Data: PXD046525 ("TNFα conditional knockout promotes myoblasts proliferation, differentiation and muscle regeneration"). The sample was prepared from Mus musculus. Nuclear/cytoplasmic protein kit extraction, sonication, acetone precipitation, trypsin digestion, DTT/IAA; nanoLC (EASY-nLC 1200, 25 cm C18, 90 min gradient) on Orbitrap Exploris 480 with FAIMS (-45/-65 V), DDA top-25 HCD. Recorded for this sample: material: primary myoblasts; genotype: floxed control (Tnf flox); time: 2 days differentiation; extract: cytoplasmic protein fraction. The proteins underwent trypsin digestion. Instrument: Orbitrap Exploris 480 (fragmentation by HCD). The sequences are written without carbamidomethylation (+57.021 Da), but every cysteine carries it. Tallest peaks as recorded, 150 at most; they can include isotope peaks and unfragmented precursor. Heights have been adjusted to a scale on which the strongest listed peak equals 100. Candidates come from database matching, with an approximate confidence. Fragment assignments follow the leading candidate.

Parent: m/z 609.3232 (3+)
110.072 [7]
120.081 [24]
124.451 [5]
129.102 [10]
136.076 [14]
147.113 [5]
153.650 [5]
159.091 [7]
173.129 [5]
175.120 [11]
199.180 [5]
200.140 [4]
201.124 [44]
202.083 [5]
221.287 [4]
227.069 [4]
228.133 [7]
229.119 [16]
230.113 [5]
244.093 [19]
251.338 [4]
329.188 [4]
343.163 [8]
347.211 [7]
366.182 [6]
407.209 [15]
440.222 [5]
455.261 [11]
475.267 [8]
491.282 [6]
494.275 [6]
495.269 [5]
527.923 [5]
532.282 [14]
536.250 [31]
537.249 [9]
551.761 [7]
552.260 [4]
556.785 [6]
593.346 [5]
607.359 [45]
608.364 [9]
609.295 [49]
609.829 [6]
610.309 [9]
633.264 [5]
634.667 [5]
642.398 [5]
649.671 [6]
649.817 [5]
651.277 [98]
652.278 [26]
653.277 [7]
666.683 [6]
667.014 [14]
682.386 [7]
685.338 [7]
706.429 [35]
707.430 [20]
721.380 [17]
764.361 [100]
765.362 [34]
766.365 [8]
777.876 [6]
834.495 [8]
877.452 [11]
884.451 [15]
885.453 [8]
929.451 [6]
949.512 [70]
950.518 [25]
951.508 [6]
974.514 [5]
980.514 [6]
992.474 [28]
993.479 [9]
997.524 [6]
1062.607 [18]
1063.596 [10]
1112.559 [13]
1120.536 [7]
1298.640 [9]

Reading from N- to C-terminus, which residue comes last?
Arginine [R].

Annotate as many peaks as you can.
- 175.120: y1
- 407.209: y3
- 536.250: y4
- 651.277: y5
- 764.361: y6
- 877.452: y7
- 992.474: y8
- 1120.536: y9
- 200.140: b2
- 347.211: b3
- 494.275: b4
- 607.359: b5
- 706.429: b6
- 834.495: b7
- 949.512: b8
- 475.267: b8(2+)
- 1062.607: b9
- 633.264: y5-18
- 551.761: y9-18(2+)
- 228.133: int VQ
- 244.093: int QD
- 343.163: int VQD
- 366.182: int AFF
- 120.081: immonium F
- 537.249: y4 iso1
- 552.260: y9-18(2+) iso1
- 608.364: b5 iso1
- 652.278: y5 iso1
- 653.277: y5 iso2
- 707.430: b6 iso1
- 765.362: y6 iso1
- 766.365: y6 iso2
- 950.518: b8 iso1
- 993.479: y8 iso1

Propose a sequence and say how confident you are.
- KAFFLVQDIIDETMR | near certain
Likely co-fragmented peptide: DLTQAWDLYYHVFR, 3+, precursor 609.63. Ions: b2 229.119, y5 721.380, y6 884.451, y7 997.524, y8 1112.559, y9 1298.640